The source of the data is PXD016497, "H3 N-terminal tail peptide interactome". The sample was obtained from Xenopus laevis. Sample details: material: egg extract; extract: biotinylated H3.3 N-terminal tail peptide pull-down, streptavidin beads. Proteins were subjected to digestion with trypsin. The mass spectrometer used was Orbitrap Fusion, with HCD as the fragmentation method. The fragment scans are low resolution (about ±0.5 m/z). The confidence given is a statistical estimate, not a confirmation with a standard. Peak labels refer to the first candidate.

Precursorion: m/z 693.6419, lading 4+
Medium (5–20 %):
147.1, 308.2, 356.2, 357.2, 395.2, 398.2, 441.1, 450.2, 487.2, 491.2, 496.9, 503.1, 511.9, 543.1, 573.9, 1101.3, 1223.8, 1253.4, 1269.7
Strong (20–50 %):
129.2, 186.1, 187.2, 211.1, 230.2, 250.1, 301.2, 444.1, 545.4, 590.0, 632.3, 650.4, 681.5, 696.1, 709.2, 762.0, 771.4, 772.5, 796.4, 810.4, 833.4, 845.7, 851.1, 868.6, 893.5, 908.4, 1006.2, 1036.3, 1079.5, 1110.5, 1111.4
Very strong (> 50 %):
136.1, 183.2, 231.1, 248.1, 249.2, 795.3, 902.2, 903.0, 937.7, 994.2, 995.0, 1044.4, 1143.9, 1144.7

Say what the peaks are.
129.2: y1-H2O; 136.1: Imm-Y; 147.1: y1; 248.1: a2; 356.2: y3-H2O or b3-NH3; 357.2: y3-NH3; 398.2: y6^2; 503.1: y4; 632.3: y5; 696.1: y18^3; 795.3: y6; 796.4: y6 iso1; 868.6: b16^2; 902.2: y15^2; 908.4: y7; 937.7: y16^2; 994.2: y17^2; 1036.3: y8; 1143.9: y20^2

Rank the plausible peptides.
* QFPLSLVLAPTRELAVQIYEEARK (0.99)